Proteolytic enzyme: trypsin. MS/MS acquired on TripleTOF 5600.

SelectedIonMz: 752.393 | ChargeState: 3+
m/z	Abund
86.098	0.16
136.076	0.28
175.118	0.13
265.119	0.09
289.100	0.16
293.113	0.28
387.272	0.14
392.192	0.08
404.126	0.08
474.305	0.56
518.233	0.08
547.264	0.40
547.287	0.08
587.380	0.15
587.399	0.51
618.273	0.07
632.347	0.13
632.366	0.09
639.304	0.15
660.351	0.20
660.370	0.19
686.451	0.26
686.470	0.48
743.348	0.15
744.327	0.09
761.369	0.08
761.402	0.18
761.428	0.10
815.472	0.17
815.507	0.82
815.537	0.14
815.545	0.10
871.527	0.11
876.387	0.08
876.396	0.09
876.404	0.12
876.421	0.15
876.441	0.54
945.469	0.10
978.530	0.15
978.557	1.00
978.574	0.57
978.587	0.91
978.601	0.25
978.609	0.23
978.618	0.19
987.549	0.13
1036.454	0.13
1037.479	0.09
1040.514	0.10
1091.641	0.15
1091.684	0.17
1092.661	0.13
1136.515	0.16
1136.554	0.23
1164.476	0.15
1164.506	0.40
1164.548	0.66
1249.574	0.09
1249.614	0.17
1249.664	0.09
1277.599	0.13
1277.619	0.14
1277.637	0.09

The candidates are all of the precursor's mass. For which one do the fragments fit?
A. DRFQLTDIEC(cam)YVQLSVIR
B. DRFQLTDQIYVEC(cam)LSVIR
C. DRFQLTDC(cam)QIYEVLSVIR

C

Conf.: very high
Annotation: 978.557 y8 | 815.507 y7 | 474.305 y4 | 547.264 b4 | 1164.506 b9 | 136.076 imm Y | 686.451 y6 | 660.351 b5 | 761.402 b6 | 86.098 imm L/I | 1136.515 a9 | 587.380 y5 | 639.304 b10++ | 876.421 b7 | 1091.641 y9 | 387.272 y3 | 1277.599 b10 | 175.118 y1 | 1036.454 b8 | 404.126 int. DC(cam)Q